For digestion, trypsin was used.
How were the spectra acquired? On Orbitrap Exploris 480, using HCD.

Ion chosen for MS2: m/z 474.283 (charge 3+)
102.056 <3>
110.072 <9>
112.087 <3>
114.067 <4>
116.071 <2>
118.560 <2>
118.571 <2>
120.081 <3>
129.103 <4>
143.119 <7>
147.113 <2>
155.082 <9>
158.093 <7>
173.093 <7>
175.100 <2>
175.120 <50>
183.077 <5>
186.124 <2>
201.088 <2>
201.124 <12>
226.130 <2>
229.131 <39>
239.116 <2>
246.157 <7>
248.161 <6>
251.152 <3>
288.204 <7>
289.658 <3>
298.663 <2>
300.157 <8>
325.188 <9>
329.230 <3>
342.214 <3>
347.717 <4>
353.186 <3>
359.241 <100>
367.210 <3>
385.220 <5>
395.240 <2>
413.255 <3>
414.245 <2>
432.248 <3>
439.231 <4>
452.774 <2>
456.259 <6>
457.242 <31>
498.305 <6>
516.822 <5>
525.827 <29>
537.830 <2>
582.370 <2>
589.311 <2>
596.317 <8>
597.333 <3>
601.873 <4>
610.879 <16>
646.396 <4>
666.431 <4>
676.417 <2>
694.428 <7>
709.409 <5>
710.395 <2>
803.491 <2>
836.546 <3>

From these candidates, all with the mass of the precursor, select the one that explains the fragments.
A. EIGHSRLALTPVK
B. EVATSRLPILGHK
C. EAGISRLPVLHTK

Final answer: C, EAGISRLPVLHTK. A count of matched b and y ions gives 3 for A, 3 for B and 11 for C.

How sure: 99%
Marked peaks: 147.113: y1; 248.161: y2; 385.220: y3; 498.305: y4; 694.428: y6; 347.717: y6²⁺; 525.827: y9²⁺; 582.370: y10²⁺; 610.879: y11²⁺; 646.396: y12²⁺; 201.088: b2; 129.103: y1-H2O; 116.071: y2-NH3²⁺; 367.210: y3-H2O; 676.417: y6-H2O; 516.822: y9-H2O²⁺; 601.873: y11-H2O²⁺; 183.077: b2-H2O; 353.186: b4-H2O; 596.317: b6-H2O; 298.663: b6-H2O²⁺; 102.056: a1; 173.093: a2; 414.245: GISR internal; 110.072: imm(H); 112.087: imm(R-NH3)